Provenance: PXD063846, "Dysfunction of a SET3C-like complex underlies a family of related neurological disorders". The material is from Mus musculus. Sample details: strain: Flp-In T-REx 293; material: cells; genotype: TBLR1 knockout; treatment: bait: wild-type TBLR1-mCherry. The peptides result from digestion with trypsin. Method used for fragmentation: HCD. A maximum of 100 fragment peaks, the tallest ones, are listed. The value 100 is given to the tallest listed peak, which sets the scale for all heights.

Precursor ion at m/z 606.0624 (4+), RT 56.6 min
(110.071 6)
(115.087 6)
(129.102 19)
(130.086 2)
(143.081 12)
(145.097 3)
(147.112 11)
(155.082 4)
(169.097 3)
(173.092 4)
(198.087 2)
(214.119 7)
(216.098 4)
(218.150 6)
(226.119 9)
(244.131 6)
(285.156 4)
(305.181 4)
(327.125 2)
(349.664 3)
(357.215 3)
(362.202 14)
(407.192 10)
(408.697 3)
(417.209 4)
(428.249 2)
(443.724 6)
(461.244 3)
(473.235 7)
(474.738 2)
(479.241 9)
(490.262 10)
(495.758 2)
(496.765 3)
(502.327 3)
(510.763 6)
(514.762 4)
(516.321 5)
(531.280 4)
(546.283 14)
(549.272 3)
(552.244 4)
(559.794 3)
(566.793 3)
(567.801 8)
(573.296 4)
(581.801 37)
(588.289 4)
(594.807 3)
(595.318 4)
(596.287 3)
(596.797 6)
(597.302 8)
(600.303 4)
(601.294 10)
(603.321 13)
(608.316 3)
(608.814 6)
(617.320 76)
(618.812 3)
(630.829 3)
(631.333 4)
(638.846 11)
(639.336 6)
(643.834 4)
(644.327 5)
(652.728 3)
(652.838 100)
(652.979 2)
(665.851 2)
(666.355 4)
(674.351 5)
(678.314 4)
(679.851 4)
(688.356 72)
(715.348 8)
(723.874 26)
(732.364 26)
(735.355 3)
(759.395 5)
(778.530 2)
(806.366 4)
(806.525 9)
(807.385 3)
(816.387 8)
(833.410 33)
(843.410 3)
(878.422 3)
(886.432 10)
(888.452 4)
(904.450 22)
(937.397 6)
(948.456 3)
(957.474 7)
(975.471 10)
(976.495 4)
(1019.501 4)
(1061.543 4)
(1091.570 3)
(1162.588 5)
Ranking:
* DKLAQQH(cam)AAAAAAAAAATNQQGSAK, 0.70
Neutral mass: 2420.220 Da
Explained peaks: 147.112 = y(1); 218.150 = y(2); 305.181 = y(3); 362.202 = y(4); 490.262 = y(5); 732.364 = y(7); 833.410 = y(8); 417.209 = y(8)²⁺; 904.450 = y(9); 594.807 = y(13)²⁺; 244.131 = b(2); 357.215 = b(3); 428.249 = b(4); 510.763 = b(9)²⁺; 1091.570 = b(10); 546.283 = b(10)²⁺; 1162.588 = b(11); 581.801 = b(11)²⁺; 617.320 = b(12)²⁺; 652.838 = b(13)²⁺; 688.356 = b(14)²⁺; 723.874 = b(15)²⁺; 759.395 = b(16)²⁺; 129.102 = y(1)-H2O; 130.086 = y(1)-NH3; 173.092 = y(4)-NH3²⁺; 473.235 = y(5)-NH3; 600.303 = y(6)-H2O; 601.294 = y(6)-NH3; 816.387 = y(8)-NH3; 408.697 = y(8)-NH3²⁺; 886.432 = y(9)-H2O; 443.724 = y(9)-H2O²⁺; 957.474 = y(10)-H2O; 479.241 = y(10)-H2O²⁺; 514.762 = y(11)-H2O²⁺; 226.119 = b(2)-H2O; 666.355 = b(6)-H2O; 608.316 = b(12)-H2O²⁺; 608.814 = b(12)-NH3²⁺; 643.834 = b(13)-H2O²⁺; 644.327 = b(13)-NH3²⁺; 679.851 = b(14)-NH3²⁺; 115.087 = int(AA-CO); 143.081 = int(AA); 198.087 = int(TN-H2O); 214.119 = int(AAA); 216.098 = int(TN); 285.156 = int(AAAA); 110.071 = immonium H